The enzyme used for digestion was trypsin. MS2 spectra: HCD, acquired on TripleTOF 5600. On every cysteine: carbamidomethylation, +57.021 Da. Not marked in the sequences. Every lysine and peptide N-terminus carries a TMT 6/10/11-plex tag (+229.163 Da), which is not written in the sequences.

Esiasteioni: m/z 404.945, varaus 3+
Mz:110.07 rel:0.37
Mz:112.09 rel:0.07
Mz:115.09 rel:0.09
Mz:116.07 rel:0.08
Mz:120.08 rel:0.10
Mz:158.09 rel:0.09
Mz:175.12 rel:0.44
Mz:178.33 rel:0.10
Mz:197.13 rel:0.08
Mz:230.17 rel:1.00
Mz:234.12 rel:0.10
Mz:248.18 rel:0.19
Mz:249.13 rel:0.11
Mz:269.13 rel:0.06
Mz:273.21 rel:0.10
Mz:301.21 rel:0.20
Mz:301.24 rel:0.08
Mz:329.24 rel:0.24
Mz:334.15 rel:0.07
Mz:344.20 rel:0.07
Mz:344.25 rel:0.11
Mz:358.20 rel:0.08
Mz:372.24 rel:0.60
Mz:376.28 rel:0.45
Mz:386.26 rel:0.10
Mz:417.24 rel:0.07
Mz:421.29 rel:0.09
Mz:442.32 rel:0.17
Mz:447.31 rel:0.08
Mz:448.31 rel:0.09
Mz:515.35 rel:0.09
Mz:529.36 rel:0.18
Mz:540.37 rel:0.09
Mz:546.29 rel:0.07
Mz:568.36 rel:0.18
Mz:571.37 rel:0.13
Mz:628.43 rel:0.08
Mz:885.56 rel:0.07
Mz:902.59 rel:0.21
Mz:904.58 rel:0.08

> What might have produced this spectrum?
1. AAPVIKR (95%)

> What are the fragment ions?
112.09 R-NH3 immonium
158.09 y1-NH3
175.12 y1
230.17 whole tag
273.21 a1
301.21 b1
344.25 a2
372.24 b2
421.29 y5 2+
515.35 y2-NH3
540.37 a4
568.36 b4
628.43 y3-NH3

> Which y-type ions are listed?
y1 and y5.